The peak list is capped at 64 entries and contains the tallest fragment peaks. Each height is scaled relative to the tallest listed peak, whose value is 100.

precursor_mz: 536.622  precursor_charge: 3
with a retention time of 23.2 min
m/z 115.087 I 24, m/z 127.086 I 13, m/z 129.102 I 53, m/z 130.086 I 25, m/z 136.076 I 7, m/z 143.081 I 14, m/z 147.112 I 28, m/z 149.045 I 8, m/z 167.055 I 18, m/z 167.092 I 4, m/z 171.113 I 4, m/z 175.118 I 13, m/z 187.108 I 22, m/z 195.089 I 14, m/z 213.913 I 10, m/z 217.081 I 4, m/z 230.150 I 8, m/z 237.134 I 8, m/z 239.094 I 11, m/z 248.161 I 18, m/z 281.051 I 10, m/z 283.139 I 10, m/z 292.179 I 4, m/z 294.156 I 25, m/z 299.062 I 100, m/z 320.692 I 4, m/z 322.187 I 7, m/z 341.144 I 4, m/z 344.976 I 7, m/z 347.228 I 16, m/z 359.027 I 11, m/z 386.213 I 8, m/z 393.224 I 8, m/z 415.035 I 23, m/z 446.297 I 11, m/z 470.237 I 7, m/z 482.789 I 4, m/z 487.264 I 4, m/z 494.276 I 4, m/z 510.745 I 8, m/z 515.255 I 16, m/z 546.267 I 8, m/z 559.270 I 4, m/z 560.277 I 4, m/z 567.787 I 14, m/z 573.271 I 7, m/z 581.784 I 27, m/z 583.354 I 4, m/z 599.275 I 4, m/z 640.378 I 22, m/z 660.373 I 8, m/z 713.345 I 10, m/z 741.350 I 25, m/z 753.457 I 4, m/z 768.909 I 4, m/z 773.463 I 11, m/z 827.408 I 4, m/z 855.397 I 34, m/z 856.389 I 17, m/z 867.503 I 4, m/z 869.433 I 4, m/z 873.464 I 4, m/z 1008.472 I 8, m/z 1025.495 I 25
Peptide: unidentified

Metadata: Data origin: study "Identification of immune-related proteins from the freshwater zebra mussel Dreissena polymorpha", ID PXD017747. Derived from Dreissena polymorpha. Digestion of the proteins employed trypsin. Acquisition instrument: Q Exactive HF.